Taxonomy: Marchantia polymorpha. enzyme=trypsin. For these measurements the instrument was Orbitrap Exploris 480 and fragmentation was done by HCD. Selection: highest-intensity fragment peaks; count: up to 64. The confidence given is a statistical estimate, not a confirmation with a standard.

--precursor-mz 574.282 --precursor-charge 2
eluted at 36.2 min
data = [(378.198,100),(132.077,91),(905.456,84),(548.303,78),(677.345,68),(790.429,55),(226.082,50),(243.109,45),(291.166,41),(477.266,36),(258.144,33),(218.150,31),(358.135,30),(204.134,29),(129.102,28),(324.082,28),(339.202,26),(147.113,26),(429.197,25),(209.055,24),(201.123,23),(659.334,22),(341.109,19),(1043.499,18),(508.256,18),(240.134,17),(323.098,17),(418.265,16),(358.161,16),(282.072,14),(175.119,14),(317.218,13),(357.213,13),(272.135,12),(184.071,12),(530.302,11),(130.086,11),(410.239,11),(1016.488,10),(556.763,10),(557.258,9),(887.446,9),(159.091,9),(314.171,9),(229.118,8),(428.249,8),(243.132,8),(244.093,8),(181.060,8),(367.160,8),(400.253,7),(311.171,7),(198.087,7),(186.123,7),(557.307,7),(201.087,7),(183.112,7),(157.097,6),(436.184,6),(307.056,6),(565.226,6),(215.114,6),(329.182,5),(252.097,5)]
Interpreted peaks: y1 +K 147.113 | y2 +G 204.134 | y3 +S 291.166 | y4 +S 378.198 | y5 +V 477.266 | y6 +A 548.303 | y7 +E 677.345 | y8 +L 790.429 | y9 +D 905.456 | b2 +NQ 243.109 | b3 +D 358.135 | y1-H2O 129.102 | y1-NH3 130.086 | y2-H2O 186.123 | y7-H2O 659.334 | y9-H2O 887.446 | y10-NH3 1016.488 | y10-H2O++ 508.256 | b2-NH3 226.082 | b3-NH3 341.109 | a2 215.114 | int EA 201.087 | int DL-CO 201.123 | int DL 229.118 | int AVS-H2O 240.134 | int LE 243.132 | int QD 244.093 | int AVS 258.144 | int LEA 314.171 | int DLE 358.161 | int DLEA 429.197
Top candidate: NQDLEAVSSGK
Posterior probability: 0.99
Alternatives: none
Elemental formula: C46H78N14O20
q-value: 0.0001